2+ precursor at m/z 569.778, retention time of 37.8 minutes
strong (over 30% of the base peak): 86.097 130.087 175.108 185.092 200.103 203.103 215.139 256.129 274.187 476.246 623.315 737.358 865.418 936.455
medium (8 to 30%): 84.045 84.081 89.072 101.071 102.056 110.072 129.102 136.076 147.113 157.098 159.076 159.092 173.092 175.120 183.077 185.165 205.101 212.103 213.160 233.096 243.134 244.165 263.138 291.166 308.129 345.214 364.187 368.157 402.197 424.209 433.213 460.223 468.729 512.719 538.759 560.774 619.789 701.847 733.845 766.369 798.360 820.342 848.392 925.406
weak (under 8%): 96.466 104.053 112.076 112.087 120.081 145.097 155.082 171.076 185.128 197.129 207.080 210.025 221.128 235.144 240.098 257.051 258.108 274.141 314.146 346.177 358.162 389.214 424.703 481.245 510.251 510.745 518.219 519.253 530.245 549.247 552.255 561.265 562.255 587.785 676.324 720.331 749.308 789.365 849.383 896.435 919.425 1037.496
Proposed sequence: TTAQNFSDVR
Confidence: almost certain
Next best: none close
Mods: none | Monoisotopic mass: 1137.5415 Da | Backbone bonds with an ion: 9 of 9 | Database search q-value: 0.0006 | From protein: Adenylate kinase (WBGene00106954, A0A2A6D033) | Organism: Pristionchus pacificus | Observed mass: 1137.541 Da | Stretches of unproven order: none
Labelled peaks: {"y2": 274.19, "y8": 936.46, "b2": 203.10, "y6": 737.36, "a2": 175.11, "b2-H2O": 185.09, "y7": 865.42, "b3-H2O": 256.13, "y5": 623.32, "internal AQ": 200.10, "y4": 476.25, "y1": 175.12, "imm. Q": 101.07, "y7-NH3": 848.39, "imm. Q-NH3": 84.05, "y8-NH3(2+)": 460.22, "internal TA": 173.09, "y7-H2O(2+)": 424.21, "parent-H2O(2+)": 560.77, "b4": 402.20, "y8(2+)": 468.73, "y7(2+)": 433.21, "y3": 389.21, "y8-NH3": 919.43, "y6-NH3": 720.33, "parent-NH3(2+)": 561.27, "imm. F": 120.08, "y9(2+)": 519.25, "internal TA-CO": 145.10, "y7-NH3(2+)": 424.70, "internal TA-H2O": 155.08, "y9": 1037.50, "b3": 274.14, "y9-NH3(2+)": 510.75, "imm. R-NH3": 112.09, "internal AQN": 314.15, "y9-H2O(2+)": 510.25}

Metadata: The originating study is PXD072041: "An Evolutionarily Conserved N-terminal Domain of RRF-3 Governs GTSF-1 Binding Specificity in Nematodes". Species in the dataset: Caenorhabditis briggsae and Pristionchus pacificus. Experimental condition: material: whole animals (gravid adults); genotype: wild type; treatment: IgG control (rabbit IgG); time: adult; extract: immunoprecipitation. Digested with trypsin. Recorded with HCD fragmentation (instrument: Q Exactive Plus).